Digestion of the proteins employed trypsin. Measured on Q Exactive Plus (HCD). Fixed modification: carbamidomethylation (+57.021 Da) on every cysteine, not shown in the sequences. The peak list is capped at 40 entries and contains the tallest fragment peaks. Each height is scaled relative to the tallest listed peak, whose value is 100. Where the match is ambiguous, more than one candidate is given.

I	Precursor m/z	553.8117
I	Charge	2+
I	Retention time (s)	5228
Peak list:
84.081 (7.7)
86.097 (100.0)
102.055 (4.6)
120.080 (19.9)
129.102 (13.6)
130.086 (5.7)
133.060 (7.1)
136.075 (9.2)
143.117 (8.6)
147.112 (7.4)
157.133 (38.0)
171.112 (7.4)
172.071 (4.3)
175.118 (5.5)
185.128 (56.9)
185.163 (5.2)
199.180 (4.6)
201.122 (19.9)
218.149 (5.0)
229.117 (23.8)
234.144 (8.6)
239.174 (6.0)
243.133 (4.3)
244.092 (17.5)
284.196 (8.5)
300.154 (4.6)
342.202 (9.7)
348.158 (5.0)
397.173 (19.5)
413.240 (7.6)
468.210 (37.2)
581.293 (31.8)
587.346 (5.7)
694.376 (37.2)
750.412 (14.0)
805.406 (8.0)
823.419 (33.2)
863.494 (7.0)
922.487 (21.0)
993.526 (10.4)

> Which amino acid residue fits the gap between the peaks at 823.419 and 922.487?
For a gap of 99.068, the match is valine (V), with residue mass 99.068.

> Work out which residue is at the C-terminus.
Lysine, written K.

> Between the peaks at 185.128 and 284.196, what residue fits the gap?
The interval measures 99.068 and matches valine (V), residue mass 99.068.

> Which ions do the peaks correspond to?
y1 = 147.112, y2 = 234.144, y3 = 397.173, y4 = 468.210, y5 = 581.293, y6 = 694.376, y7 = 823.419, y8 = 922.487, y9 = 993.526, b2 = 185.128, b3 = 284.196, b4 = 413.240, y1-H2O = 129.102, y1-NH3 = 130.086, y7-H2O = 805.406, a2 = 157.133, int(AV-CO) = 143.117, int(AV) = 171.112, int(VE-CO) = 201.122, int(VE) = 229.117, int(EL) = 243.133, int(AVE) = 300.154, int(VEL) = 342.202, int(LAM(diox)) = 348.158, immonium K-NH3 = 84.081, immonium L/I = 86.097, immonium E = 102.055

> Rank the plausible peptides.
LAVELLAM(diox)SK, strong, 90%

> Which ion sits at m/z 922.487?
Peak at m/z 922.487, assigned y8: the last 8 residues (VELLAMSK), charge 1+.

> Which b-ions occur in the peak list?
b2, b3 and b4.

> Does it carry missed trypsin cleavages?
The peptide contains none.

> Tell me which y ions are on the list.
y1, y2, y3, y4, y5, y6, y7, y8 and y9.